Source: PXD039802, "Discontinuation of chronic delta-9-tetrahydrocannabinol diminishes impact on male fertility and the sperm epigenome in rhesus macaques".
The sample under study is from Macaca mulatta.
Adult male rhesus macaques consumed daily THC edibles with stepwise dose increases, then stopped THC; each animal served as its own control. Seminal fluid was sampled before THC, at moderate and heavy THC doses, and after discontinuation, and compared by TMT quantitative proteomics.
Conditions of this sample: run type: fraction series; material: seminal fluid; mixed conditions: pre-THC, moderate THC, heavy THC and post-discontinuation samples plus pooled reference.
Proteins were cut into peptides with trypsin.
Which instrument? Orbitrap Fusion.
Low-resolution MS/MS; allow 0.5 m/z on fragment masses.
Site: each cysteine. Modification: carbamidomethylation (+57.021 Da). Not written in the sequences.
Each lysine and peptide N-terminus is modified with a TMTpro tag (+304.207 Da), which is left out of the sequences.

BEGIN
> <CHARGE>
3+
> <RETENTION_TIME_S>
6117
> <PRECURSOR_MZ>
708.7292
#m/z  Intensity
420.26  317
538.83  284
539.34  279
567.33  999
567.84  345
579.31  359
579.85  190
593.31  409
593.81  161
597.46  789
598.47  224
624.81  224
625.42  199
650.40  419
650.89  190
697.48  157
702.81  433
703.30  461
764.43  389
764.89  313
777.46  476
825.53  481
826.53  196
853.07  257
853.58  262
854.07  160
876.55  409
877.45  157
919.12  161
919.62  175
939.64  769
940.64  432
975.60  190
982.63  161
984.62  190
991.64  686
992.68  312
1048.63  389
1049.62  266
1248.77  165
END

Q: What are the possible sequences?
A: {"DFPLVDGHNDLPLVLR": 0.99}

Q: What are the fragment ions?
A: b1+ at 420.26, y9++ at 538.83, b2+ or y10++ at 567.33, b8++ at 593.31, y5+ at 597.46, y5+ iso1 at 598.47, y11++ at 624.81, b9++ at 650.40, precursor-H2O+++ at 702.81, b11++ at 764.43, b4+ at 777.46, y7+ at 825.53, y7+ iso1 at 826.53, y15++ at 853.07, b5+ at 876.55, b5+ iso1 at 877.45, b14++ at 919.12, y8+ at 939.64, y8+ iso1 at 940.64, b15++ at 975.60, b6+ at 991.64, b6+ iso1 at 992.68, b7+ at 1048.63, b7+ iso1 at 1049.62, y11+ at 1248.77

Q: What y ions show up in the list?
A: y5, y7, y8, y9, y11 and y15.